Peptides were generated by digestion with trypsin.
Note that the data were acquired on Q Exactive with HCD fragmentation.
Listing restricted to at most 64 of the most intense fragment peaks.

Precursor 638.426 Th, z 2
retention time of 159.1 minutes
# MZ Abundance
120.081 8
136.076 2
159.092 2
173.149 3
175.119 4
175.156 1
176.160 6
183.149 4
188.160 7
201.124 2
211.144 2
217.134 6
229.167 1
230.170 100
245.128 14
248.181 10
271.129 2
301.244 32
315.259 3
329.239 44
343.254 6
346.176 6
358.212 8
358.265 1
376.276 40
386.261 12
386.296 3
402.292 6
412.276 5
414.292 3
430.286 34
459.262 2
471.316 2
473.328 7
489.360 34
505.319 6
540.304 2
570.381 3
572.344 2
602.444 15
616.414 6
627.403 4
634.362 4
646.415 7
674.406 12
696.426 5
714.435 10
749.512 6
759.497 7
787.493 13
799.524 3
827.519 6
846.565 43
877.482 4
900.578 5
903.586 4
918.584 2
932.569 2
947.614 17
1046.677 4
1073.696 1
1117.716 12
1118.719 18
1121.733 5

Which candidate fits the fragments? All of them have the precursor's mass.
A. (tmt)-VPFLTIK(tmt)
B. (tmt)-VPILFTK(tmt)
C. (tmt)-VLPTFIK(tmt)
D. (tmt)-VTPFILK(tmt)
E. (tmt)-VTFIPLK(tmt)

(tmt)-VTPFILK(tmt), choice D. Totals of matched b and y ions: 6 for A, 5 for B, 6 for C, 11 for D and 8 for E.

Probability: 99%
What each peak is:
| m/z | ion |
|---|---|
| 230.170 | cleaved tag |
| 329.239 | b1 |
| 846.565 | y5 |
| 376.276 | y1 |
| 430.286 | b2 |
| 489.360 | y2 |
| 301.244 | a1 |
| 947.614 | y6 |
| 602.444 | y3 |
| 245.128 | PF internal |
| 787.493 | b5 |
| 674.406 | b4 |
| 120.081 | immonium F |
| 358.212 | PFI internal |
| 759.497 | a5 |
| 646.415 | a4 |
| 346.176 | TPF internal |
| 749.512 | y4 |
| 402.292 | a2 |
| 217.134 | PF-CO internal |
| 900.578 | b6 |
| 412.276 | b2-H2O |
| 459.262 | TPFI internal |
| 358.265 | y1-H2O |
Probably mixed in: (tmt)-IAGVGSLPLSGVEEK(tmt) (3+, m/z 638.72): b2 414.292, b3 471.316, y2 505.319, b4 570.381, b5 627.403, y3 634.362, b6 714.435, b7 827.519, y6 877.482